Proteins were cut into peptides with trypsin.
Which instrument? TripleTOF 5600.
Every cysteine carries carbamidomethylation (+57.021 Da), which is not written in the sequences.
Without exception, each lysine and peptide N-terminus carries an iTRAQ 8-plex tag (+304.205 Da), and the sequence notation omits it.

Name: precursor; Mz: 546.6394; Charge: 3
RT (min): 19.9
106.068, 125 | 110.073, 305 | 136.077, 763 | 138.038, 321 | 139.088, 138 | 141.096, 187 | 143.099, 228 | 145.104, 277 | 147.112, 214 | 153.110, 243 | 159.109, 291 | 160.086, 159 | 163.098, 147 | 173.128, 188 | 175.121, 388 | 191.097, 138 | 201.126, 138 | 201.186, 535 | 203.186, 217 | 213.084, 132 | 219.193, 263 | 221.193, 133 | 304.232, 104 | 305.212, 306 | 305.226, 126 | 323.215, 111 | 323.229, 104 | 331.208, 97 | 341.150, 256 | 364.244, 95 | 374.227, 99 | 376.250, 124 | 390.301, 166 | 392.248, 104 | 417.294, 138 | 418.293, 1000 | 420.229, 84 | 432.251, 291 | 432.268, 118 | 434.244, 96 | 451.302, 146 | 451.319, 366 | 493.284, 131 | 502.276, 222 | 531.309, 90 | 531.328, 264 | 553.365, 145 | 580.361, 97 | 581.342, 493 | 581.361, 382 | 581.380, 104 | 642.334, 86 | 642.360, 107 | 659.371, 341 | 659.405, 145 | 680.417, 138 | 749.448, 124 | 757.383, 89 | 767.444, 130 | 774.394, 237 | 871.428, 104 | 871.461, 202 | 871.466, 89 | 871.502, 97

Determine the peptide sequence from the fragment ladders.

The precursor has m/z 546.6394 and charge 3+, which gives a neutral mass of 1636.896 Da.

y series, read from the C-terminus, starting from water plus a proton (19.018):
y1 175.121: +156.103 = R
y ion 331.208: +156.087 = a gap that fits R, or G + V (order open)
y ion 432.251: +101.043 = T
y ion 531.328: +99.077 = V
y ion 659.371: +128.043 = Q
y ion 871.461: +212.090 = a gap that fits D + P (order open)
Whole peptide (MH+) minus the last y ion: 766.44 = a gap of unknown composition

b series, reading in from the N-terminus, initial value a proton (1.007):
b1 418.293: +417.286 = L/I with the terminal +304.21
b2 581.361: +163.068 = Y
b3 680.417: +99.056 = V

From b 680.417, y 871.461 and the neutral mass: 87.03 = S

Sequence with mass gaps: LYVS<212.090>QVT<156.087>R. L is written for L/I.

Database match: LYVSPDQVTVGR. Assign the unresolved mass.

212.090 Da is PD, whose residues add up to 212.080.
156.087 Da is VG, whose residues add up to 156.090.
The whole peptide comes to 1636.909 Da, against 1636.896 measured.

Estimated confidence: 99%
Fragment ions: 136.077 imm. Y; 175.121 y1; 305.212 intact tag; 331.208 y3; 390.301 a1; 418.293 b1; 432.251 y4; 531.328 y5; 553.365 a2; 581.361 b2; 642.360 y6-NH3; 659.371 y6; 680.417 b3; 749.448 b4-H2O; 757.383 y7-NH3; 871.461 y8